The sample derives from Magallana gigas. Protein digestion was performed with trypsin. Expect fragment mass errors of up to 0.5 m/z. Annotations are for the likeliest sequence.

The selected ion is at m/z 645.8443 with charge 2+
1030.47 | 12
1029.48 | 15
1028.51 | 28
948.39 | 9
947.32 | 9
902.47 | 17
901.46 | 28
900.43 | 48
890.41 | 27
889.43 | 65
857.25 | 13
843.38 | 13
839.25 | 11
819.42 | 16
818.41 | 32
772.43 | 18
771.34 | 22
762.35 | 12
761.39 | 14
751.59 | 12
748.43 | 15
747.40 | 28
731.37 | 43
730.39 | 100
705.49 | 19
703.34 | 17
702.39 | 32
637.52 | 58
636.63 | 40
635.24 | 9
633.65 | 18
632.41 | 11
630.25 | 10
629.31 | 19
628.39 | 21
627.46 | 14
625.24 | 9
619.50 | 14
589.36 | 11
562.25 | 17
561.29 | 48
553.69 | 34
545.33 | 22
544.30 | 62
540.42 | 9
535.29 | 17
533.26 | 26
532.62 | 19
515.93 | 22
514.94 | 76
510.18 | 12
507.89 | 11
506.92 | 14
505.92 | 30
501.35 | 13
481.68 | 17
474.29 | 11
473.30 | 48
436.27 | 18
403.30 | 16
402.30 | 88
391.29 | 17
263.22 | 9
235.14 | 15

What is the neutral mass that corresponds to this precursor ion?
With 1.00728 as the proton mass, (m/z − 1.00728) × 2 = 1289.674 Da.

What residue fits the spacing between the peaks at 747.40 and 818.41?
Gap: 71.01 | Match: alanine (A) | Residue mass: 71.04

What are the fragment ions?
402.30 = y4 | 473.30 = y5 +A | 544.30 = y6 +A | 730.39 = y7 +W | 843.38 = y8 +L | 900.43 = y9 +G | 1028.51 = y10 +Q | 514.94 = y10++ | 263.22 = b2 +YV | 391.29 = b3 +Q | 561.29 = b5 +GL | 747.40 = b6 +W | 818.41 = b7 +A | 889.43 = b8 +A | 235.14 = a2 | 533.26 = a5 | 636.63 = prec-H2O++ | 403.30 = y4 iso1 | 474.29 = y5 iso1 | 545.33 = y6 iso1 | 562.25 = b5 iso1 | 731.37 = y7 iso1 | 748.43 = b6 iso1 | 819.42 = b7 iso1 | 890.41 = b8 iso1 | 901.46 = y9 iso1 | 1029.48 = y10 iso1

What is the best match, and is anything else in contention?
YVQGLWAAPASK
Confidence in the match: very strong